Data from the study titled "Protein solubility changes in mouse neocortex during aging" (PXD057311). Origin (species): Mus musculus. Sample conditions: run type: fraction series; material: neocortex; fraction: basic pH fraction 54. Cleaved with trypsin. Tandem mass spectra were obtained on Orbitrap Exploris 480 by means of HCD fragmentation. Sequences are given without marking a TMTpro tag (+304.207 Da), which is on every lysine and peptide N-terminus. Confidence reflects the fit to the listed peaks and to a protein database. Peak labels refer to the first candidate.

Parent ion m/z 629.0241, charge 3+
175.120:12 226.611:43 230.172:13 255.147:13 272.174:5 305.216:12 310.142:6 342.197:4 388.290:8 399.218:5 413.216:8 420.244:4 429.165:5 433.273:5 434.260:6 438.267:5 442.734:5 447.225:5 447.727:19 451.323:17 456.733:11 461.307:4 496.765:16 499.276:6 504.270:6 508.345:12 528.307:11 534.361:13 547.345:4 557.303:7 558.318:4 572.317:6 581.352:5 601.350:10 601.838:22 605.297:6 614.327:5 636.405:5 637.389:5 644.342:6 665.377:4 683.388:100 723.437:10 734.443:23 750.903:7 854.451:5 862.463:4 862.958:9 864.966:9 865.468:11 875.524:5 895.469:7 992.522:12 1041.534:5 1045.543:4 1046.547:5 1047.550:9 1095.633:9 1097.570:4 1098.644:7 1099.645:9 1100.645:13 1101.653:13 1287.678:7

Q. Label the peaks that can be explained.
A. 175.120 y1 +R | 272.174 y2 +P | 683.388 y7 | 342.197 y7^2 | 895.469 y9 +PD | 992.522 y10 +P | 496.765 y10^2 | 1287.678 y13 +PPT | 644.342 y13^2 | 601.838 b8^2 | 750.903 b12^2 | 255.147 y2-NH3 | 665.377 y7-H2O | 581.352 b2-NH3 | 875.524 b5-H2O | 438.267 b5-H2O^2 | 310.142 int PPD | 605.297 int PPTPPD | 305.216 intact tag

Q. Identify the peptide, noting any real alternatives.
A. RHPPTPPDPSGGLPR, 0.99

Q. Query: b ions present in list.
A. b8 and b12.

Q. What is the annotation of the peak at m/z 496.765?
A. m/z: 496.765 | Ion: y10^2 | Description: the last 10 residues (PPDPSGGLPR), charge 2+